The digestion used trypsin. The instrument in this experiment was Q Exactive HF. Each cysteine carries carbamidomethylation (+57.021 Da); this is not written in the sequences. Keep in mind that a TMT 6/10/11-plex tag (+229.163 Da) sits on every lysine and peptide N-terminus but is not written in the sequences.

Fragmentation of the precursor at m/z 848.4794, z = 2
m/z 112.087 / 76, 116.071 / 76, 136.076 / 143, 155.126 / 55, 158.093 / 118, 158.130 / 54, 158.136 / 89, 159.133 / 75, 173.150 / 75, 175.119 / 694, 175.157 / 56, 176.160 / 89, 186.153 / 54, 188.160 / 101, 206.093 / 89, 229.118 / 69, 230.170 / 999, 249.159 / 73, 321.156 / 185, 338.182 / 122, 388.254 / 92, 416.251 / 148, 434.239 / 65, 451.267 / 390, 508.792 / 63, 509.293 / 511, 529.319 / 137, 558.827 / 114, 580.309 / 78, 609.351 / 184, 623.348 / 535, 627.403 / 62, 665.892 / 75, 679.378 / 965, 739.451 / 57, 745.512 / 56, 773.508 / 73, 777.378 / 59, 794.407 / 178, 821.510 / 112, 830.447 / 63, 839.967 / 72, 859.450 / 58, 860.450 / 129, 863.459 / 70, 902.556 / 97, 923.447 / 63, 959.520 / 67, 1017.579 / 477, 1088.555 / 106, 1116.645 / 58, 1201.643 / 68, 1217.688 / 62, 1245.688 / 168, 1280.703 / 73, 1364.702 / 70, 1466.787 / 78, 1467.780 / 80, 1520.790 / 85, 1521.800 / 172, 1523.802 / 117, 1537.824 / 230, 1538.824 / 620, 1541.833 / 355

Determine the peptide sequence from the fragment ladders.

Precursor m/z = 848.4794, charge = 2+, neutral mass = 1694.944 Da.

Beginning at water plus a proton (19.018), read the y ions from the C-terminus:
y1 175.119: +156.101 = R
y2 338.182: +163.063 = Y
y3 451.267: +113.085 = L/I
y4 580.309: +129.042 = E
y5 679.378: +99.069 = V
y6 794.407: +115.029 = D
y7 923.447: +129.040 = E
y8 1280.703: +357.256 = K(+229.16)
Between the last y ion and the whole peptide (MH+): 415.25 = W with the terminal +229.16

The b-ion series, read from the N-terminus, with a start of 1.007 (one proton):
b1 416.251: +415.244 = W with the terminal +229.16
b2 773.508: +357.257 = K(+229.16)
b3 902.556: +129.048 = E
b4 1017.579: +115.023 = D
b5 1116.645: +99.066 = V
b6 1245.688: +129.043 = E
Interval from the last b ion to the full peptide (MH+ less H2O): 432.25 = a stretch that the mass alone does not identify

WKEDVELYR, calculated mass 1694.940 Da, is the peptide that was matched. The ladders do not distinguish L from I.

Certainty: 0.99
Peak identities:
175.119	y(1)
338.182	y(2)
451.267	y(3)
580.309	y(4)
679.378	y(5)
794.407	y(6)
923.447	y(7)
1280.703	y(8)
416.251	b(1)
773.508	b(2)
902.556	b(3)
1017.579	b(4)
509.293	b(4)(2+)
1116.645	b(5)
558.827	b(5)(2+)
1245.688	b(6)
623.348	b(6)(2+)
158.093	y(1)-NH3
321.156	y(2)-NH3
434.239	y(3)-NH3
777.378	y(6)-NH3
388.254	a(1)
745.512	a(2)
1217.688	a(6)
839.967	prec-NH3(2+)
229.118	VE internal
112.087	imm(R-NH3)
136.076	imm(Y)
230.170	tag ion
Looks chimeric with: ALDPLHPPGPPK, charge 2, m/z 849.01; its peaks: b(3) 529.319, y(4) 627.403, b(5) 739.451, y(6) 821.510